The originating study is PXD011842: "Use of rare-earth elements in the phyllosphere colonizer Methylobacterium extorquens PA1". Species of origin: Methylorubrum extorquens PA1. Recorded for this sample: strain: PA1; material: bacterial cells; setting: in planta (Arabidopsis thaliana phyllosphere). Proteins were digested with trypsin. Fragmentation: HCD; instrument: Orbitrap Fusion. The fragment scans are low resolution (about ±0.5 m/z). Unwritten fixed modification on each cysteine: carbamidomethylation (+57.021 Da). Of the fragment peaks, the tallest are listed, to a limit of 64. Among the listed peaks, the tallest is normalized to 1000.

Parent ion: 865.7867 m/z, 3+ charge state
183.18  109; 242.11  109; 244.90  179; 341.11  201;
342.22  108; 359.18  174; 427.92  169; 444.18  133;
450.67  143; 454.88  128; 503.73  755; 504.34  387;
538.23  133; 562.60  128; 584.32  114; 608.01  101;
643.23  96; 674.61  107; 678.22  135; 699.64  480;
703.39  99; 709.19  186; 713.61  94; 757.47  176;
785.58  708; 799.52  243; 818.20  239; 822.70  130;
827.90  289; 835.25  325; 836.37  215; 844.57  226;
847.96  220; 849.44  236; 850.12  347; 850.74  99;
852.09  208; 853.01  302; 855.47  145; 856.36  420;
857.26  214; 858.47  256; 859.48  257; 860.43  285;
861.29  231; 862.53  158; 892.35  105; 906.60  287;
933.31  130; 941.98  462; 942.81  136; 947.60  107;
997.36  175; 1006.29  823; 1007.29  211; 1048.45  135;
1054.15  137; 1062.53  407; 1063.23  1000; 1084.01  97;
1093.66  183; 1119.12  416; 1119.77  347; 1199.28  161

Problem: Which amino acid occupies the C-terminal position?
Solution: R (arginine).

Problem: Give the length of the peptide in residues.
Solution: 23 residues long.

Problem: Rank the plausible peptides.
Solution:
1. DGSVLLEALKGDLYDFRTENIAR - 0.99

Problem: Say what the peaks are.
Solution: 242.11: b3-H2O, 341.11: b4-H2O or y3-H2O, 359.18: y3 or b4, 503.73: y8(2+), 584.32: y5-H2O, 699.64: y11(2+), 703.39: y6, 785.58: y13(2+), 849.44: y14(2+), 859.48: y7, 941.98: y16(2+), 1006.29: y17(2+), 1062.53: y18(2+) or b19(2+), 1119.12: y19(2+) or b20(2+)

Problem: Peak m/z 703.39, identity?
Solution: Peak m/z 703.39 -> y6: the last 6 residues (TENIAR), charge 1+.

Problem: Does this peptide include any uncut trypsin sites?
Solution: The count is 2, after K10 and R17.

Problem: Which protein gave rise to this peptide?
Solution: ABC transporter substrate-binding protein (KEC54_01460, A0AAX3WHR3), residues 289 to 311 (other genes whose proteins hold it: 2).

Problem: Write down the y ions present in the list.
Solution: y6, y7, y8, y11, y13, y14, y16 and y17.